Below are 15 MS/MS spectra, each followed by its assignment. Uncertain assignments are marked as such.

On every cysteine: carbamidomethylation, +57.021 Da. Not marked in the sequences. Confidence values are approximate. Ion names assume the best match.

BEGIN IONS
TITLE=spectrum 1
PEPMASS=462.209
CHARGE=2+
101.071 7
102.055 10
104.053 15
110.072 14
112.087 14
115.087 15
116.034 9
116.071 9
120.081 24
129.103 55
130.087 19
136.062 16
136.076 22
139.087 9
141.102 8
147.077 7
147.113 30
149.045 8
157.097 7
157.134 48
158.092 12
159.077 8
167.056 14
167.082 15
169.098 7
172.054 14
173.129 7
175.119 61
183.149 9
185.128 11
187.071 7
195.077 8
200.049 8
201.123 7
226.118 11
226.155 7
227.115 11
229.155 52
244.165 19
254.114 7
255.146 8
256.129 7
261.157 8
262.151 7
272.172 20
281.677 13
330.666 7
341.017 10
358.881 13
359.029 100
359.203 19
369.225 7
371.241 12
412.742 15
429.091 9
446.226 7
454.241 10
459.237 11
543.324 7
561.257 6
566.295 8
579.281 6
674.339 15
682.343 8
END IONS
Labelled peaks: y_1 (175.119), y_2 (262.151), y_3 (359.203), y_1-17 (158.092), b_2-17 (227.115), immonium R-17 (112.087)
Sequence: SRPGS(ph)PSR, 70% or S(ph)RPGSPSR, 20%
Species: Neurospora crassa

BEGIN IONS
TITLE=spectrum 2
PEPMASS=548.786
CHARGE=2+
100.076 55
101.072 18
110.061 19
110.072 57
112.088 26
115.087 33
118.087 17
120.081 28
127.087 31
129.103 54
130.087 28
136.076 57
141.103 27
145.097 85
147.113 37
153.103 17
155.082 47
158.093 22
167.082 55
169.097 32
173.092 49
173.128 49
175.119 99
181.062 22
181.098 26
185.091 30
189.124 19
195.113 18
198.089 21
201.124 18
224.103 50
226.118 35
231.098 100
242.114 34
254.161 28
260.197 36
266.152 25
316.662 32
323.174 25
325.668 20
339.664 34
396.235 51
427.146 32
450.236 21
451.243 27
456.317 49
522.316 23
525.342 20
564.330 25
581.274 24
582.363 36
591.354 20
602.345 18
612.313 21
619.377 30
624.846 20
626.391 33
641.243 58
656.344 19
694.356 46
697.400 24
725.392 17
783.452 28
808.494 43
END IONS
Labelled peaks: y_1 (147.113), y_2 (260.197), y_4 (456.317), b_2 (173.092), y_1-18 (129.103), y_1-17 (130.087), y_5-98 (525.342), y_6-98 (626.391), b_2-18 (155.082), b_3-18 (242.114), a_2 (145.097)
Sequence: ATSLTS(ph)PVLK, 90%
Species: Neurospora crassa

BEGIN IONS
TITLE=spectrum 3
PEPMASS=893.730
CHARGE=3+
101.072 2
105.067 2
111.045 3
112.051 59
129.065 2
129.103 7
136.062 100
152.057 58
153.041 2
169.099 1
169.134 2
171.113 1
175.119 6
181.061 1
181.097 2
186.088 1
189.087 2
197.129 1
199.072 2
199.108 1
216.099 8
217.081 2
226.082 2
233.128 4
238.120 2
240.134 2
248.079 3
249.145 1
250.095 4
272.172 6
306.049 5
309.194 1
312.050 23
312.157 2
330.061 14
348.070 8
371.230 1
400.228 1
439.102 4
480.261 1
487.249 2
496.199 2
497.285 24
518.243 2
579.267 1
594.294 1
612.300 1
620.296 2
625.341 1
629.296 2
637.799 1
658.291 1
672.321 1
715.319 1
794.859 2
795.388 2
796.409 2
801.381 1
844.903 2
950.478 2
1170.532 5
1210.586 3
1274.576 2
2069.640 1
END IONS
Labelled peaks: y_1 (175.119), y_3 (400.228), y_4 (497.285), y_4(2+) (249.145), y_5 (625.341), y_10 (1274.576), y_10(2+) (637.799), b_2 (216.099), b_6 (612.300), y_4-17 (480.261), y_8-64 (950.478), y_10-17(2+) (629.296), b_2-17 (199.072), b_6-18 (594.294), immonium Q (101.072)
Sequence: SQPTPTQS(ph)AGNGAQPYNM(ox)QQPPQR, 65% or SQPT(ph)PTQSAGNGAQPYNM(ox)QQPPQR, 20%
Species: Neurospora crassa

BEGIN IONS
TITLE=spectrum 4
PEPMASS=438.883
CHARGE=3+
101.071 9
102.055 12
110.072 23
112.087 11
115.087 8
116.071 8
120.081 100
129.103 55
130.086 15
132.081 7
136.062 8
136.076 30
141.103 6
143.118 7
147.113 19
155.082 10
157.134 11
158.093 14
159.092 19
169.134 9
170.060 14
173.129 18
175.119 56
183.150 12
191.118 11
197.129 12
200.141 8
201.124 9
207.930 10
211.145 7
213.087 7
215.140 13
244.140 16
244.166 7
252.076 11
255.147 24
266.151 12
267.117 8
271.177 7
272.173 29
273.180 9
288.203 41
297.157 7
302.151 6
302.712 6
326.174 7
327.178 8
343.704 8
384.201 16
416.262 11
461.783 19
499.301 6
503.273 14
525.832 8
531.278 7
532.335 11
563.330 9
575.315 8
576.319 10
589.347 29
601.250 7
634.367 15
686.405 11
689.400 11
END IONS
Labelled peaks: y_1 (175.119), y_2 (272.173), y_5 (589.347), y_6 (686.405), y_6(2+) (343.704), b_2 (244.140), y_1-17 (158.093), y_2-17 (255.147), b_3-98 (327.178), b_4-98 (384.201), internal-GFP (302.151), immonium R-17 (112.087), immonium F (120.081)
Sequence: RST(ph)GFPGFIPR, 80% or RS(ph)TGFPGFIPR, 20%
Species: Neurospora crassa

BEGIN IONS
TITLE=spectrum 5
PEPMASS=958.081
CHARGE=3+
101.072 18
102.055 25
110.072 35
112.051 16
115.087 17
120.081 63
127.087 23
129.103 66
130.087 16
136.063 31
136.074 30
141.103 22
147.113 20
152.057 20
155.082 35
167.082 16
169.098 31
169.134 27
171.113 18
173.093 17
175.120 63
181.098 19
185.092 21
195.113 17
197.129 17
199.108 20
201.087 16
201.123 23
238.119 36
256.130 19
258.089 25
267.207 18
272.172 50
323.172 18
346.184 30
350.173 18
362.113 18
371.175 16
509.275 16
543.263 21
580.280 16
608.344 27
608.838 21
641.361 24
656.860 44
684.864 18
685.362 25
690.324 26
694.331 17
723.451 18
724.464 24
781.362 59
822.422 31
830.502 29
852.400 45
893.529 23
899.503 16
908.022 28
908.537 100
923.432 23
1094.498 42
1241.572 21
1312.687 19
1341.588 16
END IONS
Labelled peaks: y_1 (175.120), y_4 (346.184), y_6 (580.280), y_7 (694.331), y_8 (781.362), y_9 (852.400), y_10 (923.432), y_12 (1094.498), y_13 (1241.572), b_3-18 (258.089), b_4-18 (371.175), b_6-18 (543.263), b_7-18 (690.324), internal-PGT-18 (238.119), internal-PGT (256.130), immonium F (120.081)
Sequence: MGSITAFGATSNS(ph)PGTAFGNAASNSFGGGR, 45% or MGS(ph)ITAFGATSNSPGTAFGNAASNSFGGGR, 20% or MGSIT(ph)AFGATSNSPGTAFGNAASNSFGGGR, 10% or MGSITAFGATS(ph)NSPGTAFGNAASNSFGGGR, 5%

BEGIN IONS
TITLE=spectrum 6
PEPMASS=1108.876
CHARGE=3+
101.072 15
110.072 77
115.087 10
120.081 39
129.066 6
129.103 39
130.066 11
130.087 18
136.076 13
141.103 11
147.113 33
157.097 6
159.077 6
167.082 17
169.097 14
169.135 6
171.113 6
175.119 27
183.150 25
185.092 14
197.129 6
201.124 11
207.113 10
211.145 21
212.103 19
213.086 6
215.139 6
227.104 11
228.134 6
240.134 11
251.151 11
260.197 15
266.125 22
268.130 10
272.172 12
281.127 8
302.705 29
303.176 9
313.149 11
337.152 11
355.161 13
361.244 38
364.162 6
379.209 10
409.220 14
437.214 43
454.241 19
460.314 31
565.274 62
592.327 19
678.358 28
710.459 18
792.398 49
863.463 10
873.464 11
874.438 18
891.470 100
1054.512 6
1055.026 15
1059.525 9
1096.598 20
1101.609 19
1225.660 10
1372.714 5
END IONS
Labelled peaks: y_1 (147.113), y_2 (260.197), y_3 (361.244), y_4 (460.314), y_6 (710.459), y_10 (1096.598), y_12 (1372.714), b_4 (437.214), b_5 (565.274), b_6 (678.358), b_7 (792.398), b_8 (891.470), b_10 (1101.609), y_1-18 (129.103), y_1-17 (130.087), b_8-18 (873.464), b_8-17 (874.438), a_2 (159.077), a_4 (409.220), internal-PS-28 (157.097), internal-PS-18 (167.082), internal-VP-28 (169.135), internal-PL-28 (183.150), internal-PS (185.092), internal-VP (197.129), internal-VT (201.124), internal-PL (211.145), internal-PN (212.103), internal-TL (215.139), internal-LN (228.134), internal-LH (251.151), internal-HQ (266.125), internal-PNT (313.149), internal-LHQ (379.209), immonium Q (101.072), immonium H (110.072), immonium F (120.081)
Sequence: DALHQLNVPLPSTS(ph)PNTSFEGDVDHIVTLK, 45% or DALHQLNVPLPSTSPNTS(ph)FEGDVDHIVTLK, 20% or DALHQLNVPLPS(ph)TSPNTSFEGDVDHIVTLK, 10% or DALHQLNVPLPST(ph)SPNTSFEGDVDHIVTLK, 10%

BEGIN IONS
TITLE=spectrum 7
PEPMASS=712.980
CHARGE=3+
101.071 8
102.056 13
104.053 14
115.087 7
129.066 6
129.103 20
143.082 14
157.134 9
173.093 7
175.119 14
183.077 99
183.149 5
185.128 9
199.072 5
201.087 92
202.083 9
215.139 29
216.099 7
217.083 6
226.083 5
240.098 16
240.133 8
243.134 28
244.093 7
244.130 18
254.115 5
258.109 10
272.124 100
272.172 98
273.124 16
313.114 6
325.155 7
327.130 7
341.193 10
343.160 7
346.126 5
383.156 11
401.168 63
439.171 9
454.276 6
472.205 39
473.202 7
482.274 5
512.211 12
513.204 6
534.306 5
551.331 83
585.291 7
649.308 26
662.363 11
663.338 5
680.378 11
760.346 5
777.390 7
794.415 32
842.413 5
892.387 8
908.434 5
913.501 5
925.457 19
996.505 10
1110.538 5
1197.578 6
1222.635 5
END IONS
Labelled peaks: y_1 (175.119), y_2 (272.172), y_3 (439.171), y_5 (649.308), y_5(2+) (325.155), y_7 (892.387), b_2 (201.087), b_3 (272.124), b_4 (401.168), b_5 (472.205), b_6 (585.291), y_3-98 (341.193), y_4-98 (454.276), y_5-98 (551.331), y_6-98 (680.378), y_6-18 (760.346), y_7-98 (794.415), y_8-98 (925.457), y_9-98 (996.505), y_10-98 (1110.538), y_11-98 (1197.578), b_2-18 (183.077), b_3-18 (254.115), b_4-18 (383.156), a_1 (102.056), a_2 (173.093), a_3 (244.130), internal-AA-28 (115.087), internal-AA (143.082), internal-AI-28 (157.134), internal-AI (185.128), internal-SN (202.083), internal-IE-28 (215.139), internal-QS (216.099), internal-NE-18 (226.083), internal-EQ-18 (240.098), internal-IE (243.134), internal-NE (244.093), internal-EQ (258.109), internal-AAEA (343.160), immonium Q (101.071), immonium M (104.053)
Sequence: (ac)-SAAEAIEQSNAMNEPIS(ph)PR, 99%
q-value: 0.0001
Species: Neurospora crassa

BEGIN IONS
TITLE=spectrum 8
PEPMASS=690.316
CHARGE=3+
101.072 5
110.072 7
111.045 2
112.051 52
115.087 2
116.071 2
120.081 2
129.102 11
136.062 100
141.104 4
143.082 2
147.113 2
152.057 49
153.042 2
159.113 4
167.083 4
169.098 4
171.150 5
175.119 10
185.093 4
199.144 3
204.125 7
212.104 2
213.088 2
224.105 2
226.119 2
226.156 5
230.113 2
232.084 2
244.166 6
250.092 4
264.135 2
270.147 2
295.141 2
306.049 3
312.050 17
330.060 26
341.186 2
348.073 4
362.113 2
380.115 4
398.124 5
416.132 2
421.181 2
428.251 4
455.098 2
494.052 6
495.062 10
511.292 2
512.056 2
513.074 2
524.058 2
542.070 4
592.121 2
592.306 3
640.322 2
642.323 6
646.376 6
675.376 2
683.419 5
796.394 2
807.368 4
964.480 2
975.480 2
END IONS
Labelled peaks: y_1 (147.113), y_2 (244.166), y_4 (428.251), y_7 (807.368), b_2 (199.144), b_8 (796.394), y_1-18 (129.102), y_2-18 (226.156), y_5-98 (511.292), b_10-18 (964.480), a_2 (171.150), immonium H (110.072)
Sequence: VVTGHSNTVSVT(ph)PTT(ph)PSPK, 55% or VVTGHSNTVS(ph)VTPTT(ph)PSPK, 20% or VVTGHSNTVSVT(ph)PT(ph)TPSPK, 5%

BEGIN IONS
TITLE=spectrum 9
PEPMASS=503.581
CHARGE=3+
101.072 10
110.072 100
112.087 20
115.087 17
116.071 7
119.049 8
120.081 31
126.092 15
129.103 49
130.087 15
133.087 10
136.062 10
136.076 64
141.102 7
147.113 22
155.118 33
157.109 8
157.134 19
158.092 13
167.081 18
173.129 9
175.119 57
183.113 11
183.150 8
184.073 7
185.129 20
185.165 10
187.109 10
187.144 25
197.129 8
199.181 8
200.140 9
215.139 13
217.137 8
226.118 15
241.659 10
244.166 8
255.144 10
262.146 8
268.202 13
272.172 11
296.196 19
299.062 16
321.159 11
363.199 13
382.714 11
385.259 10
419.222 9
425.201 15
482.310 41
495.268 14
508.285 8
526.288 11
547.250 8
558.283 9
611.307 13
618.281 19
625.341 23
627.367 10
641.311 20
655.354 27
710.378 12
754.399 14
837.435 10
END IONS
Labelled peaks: y_1 (175.119), y_5 (641.311), y_5(2+) (321.159), y_6 (754.399), y_9(2+) (558.283), y_1-18 (157.109), y_1-17 (158.092), y_7-64 (837.435), y_9-64(2+) (526.288), b_2-98 (183.113), b_3-98 (296.196), immonium H (110.072), immonium R-17 (112.087)
Sequence: S(ph)LITLM(ox)LHNNTR, 90%
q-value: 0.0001
Species: Neurospora crassa

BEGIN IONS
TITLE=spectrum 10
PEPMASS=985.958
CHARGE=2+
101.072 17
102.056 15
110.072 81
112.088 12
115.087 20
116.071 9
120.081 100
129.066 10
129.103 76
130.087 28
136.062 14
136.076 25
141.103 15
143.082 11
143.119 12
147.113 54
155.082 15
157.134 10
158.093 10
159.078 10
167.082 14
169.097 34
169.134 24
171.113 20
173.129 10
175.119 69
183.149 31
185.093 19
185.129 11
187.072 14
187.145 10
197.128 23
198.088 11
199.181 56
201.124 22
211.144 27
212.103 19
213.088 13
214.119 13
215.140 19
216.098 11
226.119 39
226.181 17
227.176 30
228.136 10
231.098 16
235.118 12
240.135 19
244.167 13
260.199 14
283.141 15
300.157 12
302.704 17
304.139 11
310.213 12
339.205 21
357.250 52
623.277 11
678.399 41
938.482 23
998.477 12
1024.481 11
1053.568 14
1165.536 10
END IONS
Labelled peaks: y_1 (147.113), y_2 (260.199), y_3 (357.250), y_6 (678.399), y_9 (1053.568), b_2 (129.066), b_3 (216.098), y_1-18 (129.103), y_1-17 (130.087), b_3-18 (198.088), a_2 (101.072), immonium H (110.072), immonium F (120.081)
Sequence: AGSPSS(ph)DHVLFDPSHPLK, 45% or AGSPS(ph)SDHVLFDPSHPLK, 25% or AGS(ph)PSSDHVLFDPSHPLK, 15%
Species: Neurospora crassa

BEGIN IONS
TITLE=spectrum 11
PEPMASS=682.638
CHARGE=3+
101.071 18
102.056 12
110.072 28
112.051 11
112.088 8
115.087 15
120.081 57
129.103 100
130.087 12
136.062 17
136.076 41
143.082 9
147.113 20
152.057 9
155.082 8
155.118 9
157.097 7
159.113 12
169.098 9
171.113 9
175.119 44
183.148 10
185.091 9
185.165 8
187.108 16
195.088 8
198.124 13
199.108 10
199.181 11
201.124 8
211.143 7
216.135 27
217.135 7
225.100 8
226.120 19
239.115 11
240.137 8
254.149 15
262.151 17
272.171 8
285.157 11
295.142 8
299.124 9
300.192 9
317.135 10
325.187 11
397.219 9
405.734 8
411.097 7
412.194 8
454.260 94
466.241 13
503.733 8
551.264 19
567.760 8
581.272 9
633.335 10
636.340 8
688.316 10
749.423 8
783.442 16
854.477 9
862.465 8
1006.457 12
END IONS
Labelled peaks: y_1 (175.119), y_2 (262.151), y_5 (551.264), y_6 (688.316), y_10 (1006.457), y_10(2+) (503.733), y_12(2+) (567.760), b_2 (216.135), b_2-18 (198.124), b_2-17 (199.108), b_3-18 (285.157), b_3-18(2+) (143.082), immonium H (110.072), immonium R-17 (112.088), immonium F (120.081)
Sequence: SKSIAAAS(ph)DGAGGGFHGTMSR isolated at M+1, 85%

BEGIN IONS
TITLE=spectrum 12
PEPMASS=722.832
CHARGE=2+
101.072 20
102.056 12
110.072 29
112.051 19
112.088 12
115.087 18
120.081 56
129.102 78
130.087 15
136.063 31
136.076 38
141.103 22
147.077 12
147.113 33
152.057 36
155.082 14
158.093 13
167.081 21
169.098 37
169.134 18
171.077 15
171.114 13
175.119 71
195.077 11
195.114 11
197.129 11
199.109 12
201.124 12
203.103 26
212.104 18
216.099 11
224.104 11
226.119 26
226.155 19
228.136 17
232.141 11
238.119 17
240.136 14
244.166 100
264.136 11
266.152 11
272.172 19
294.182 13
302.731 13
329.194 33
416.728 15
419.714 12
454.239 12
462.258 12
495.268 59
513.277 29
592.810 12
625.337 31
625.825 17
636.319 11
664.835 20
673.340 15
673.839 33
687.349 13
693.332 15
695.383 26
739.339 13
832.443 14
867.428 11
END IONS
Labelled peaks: y_1 (175.119), y_2 (232.141), y_3 (329.194), b_8 (739.339), y_1-17 (158.093), y_5-98 (495.268), y_7-98 (695.383), y_8-98 (832.443), y_8-98(2+) (416.728), prec-98(2+) (673.839), immonium H (110.072), immonium R-17 (112.088)
Sequence: SGSSPVHSIPS(ph)PGR, 50% or SGSSPVHS(ph)IPSPGR, 50%
Species: Neurospora crassa

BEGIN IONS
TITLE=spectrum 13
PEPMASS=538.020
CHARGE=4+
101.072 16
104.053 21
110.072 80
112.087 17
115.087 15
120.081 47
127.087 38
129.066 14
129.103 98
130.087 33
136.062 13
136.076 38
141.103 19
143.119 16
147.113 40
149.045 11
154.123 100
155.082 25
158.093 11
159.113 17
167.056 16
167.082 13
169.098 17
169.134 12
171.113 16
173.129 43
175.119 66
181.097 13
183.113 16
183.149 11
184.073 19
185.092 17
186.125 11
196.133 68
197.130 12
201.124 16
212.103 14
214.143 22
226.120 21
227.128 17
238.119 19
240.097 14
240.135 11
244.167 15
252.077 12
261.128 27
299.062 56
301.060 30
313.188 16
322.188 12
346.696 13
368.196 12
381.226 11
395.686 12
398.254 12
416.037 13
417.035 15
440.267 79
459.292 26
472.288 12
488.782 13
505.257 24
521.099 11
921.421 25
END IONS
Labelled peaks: y_1 (147.113), y_4 (459.292), y_9(2+) (472.288), b_2 (129.066), y_1-18 (129.103), y_1-17 (130.087), b_5-98 (368.196), a_2 (101.072)
Sequence: AGS(ph)VAPGTPTTADADGKLPSKK, 25% or AGSVAPGT(ph)PTTADADGKLPSKK, 25% or AGSVAPGTPT(ph)TADADGKLPSKK, 5%

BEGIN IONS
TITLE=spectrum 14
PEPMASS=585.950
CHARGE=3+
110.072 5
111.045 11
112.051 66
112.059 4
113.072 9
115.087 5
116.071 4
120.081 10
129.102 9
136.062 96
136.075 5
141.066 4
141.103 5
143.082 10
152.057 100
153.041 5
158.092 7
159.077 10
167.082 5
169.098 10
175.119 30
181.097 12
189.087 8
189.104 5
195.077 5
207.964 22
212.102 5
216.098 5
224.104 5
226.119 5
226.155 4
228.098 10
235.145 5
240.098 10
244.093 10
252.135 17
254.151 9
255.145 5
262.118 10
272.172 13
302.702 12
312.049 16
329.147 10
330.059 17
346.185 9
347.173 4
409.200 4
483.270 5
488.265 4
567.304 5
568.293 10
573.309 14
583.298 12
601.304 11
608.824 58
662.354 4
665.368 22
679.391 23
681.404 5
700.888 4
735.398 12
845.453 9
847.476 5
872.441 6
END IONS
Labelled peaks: y_1 (175.119), y_7(2+) (346.185), y_9 (845.453), y_12(2+) (573.309), y_13(2+) (608.824), y_14(2+) (665.368), y_15(2+) (700.888), b_2 (189.087), y_1-17 (158.092), y_16-98(2+) (735.398), b_4-98 (329.147), internal-ASG (216.098)
Sequence: STS(ph)AIASGRPGTSSAVAR, 90%
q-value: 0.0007
Species: Neurospora crassa

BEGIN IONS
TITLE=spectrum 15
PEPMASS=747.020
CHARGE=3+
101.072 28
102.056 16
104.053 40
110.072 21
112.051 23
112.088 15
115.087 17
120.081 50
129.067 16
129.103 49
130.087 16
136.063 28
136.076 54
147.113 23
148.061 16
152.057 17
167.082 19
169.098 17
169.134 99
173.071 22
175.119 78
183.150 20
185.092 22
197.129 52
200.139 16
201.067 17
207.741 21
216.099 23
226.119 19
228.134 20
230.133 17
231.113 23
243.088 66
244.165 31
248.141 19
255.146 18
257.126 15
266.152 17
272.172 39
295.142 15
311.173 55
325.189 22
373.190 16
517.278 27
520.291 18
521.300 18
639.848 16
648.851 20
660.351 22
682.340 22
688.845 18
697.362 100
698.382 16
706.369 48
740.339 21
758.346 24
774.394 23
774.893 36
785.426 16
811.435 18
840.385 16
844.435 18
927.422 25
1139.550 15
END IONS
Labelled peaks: y_1 (147.113), y_2 (244.165), y_8 (840.385), y_9 (927.422), b_2 (216.099), b_9 (758.346), y_1-18 (129.103), y_1-17 (130.087), b_9-18 (740.339), a_1 (101.072), immonium M (104.053)
Sequence: QSSAAGQAGMPVNLSGTGLTS(ph)PK, 60% or QSSAAGQAGMPVNLSGTGLT(ph)SPK, 15% or QSSAAGQAGMPVNLSGT(ph)GLTSPK, 10%
Species: Neurospora crassa

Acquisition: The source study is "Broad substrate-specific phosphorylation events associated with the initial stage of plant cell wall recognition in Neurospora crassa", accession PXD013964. The sample comes from Neurospora crassa. Protease used: trypsin. Spectra from Q Exactive.